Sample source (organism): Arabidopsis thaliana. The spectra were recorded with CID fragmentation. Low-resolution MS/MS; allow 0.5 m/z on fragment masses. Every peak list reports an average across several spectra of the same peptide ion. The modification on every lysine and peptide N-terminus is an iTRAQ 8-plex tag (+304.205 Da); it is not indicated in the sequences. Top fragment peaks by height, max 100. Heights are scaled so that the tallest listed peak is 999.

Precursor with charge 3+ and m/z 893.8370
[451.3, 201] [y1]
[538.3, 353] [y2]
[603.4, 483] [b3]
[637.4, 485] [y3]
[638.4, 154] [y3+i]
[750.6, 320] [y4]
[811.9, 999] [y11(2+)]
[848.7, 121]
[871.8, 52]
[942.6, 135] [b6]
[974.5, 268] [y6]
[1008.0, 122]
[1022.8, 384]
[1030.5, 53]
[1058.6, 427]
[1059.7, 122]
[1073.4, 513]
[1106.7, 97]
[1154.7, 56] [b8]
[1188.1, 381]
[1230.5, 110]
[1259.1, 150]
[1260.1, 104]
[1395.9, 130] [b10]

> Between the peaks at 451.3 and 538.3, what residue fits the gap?
The gap amounts to 87.0; the matching residue is serine (S) at residue mass 87.0.

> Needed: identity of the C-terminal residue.
Lysine, written K.

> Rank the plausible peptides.
LGQPELDPIQFYSHLVSK [0.99]

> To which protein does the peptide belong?
ABC transporter I family member 6, chloroplastic (ABCI6, Q9CAF5), residues 202 to 219.

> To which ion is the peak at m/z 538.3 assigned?
m/z 538.3 is due to y2, that is, the last 2 residues (SK), charge 1+.

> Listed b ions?
b3, b6, b8 and b10.